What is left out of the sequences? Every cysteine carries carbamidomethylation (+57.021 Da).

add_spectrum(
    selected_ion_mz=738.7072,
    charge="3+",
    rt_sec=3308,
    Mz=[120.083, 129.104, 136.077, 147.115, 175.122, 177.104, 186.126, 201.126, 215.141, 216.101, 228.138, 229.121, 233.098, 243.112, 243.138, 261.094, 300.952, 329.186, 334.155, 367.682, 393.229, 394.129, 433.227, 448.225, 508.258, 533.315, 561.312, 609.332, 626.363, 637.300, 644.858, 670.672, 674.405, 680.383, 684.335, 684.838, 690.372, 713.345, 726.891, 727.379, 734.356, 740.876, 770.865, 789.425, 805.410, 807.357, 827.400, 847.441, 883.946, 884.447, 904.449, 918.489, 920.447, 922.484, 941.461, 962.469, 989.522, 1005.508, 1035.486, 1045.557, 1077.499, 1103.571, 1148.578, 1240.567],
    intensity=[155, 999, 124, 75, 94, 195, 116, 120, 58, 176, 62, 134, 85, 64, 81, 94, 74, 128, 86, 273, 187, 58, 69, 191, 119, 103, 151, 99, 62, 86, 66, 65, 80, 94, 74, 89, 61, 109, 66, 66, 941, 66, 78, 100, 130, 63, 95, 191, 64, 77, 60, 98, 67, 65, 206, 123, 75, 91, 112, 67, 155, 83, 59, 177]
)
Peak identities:
Imm-F 120.083
Imm-Y 136.077
y1+ 175.122
a2+ 177.104
int. GK 186.126
int. DI-CO 201.126
b4-NH3++ 216.101
int. DI 229.121
b6-NH3++ 329.186
y6++ 367.682
y3+ 393.229
int. YDD 394.129
b4+ 448.225
y4+ 508.258
a5+ 533.315
b5+ 561.312
y5+ 637.300
y17+++ 670.672
b12++ 684.335
y11++ 684.838
y12++ 713.345
y6+ 734.356
b13++ 740.876
y13++ 770.865
b7+ 789.425
y14++ 827.400
y7+ 847.441
y15++ 883.946
y15++ M+1 884.447
y16++ 941.461
y8+ 962.469
y17++ 1005.508
y9+ 1077.499
y10+ 1240.567
What it could be:
1) GFKDILDGKYDDLPEDAFR 99%
Mods: none
Formula: C100H148N24O33
Error: +16.1 ppm
Explained intensity: 61%
Cleavages seen: 16 of 18
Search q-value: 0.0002
Protein: ATP synthase subunit beta (atpD, A0AAW9JY46)
Protein's organism: Carnobacterium maltaromaticum
Precursor neutral mass: 2213.100 Da

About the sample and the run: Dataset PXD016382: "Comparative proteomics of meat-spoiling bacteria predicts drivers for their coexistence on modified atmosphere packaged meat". Conditions of this sample: material: bacterial cells; medium: meat simulation medium; time: exponential growth phase. Digestion protease: trypsin. Fragment spectra were generated by HCD and measured on Q Exactive HF-X.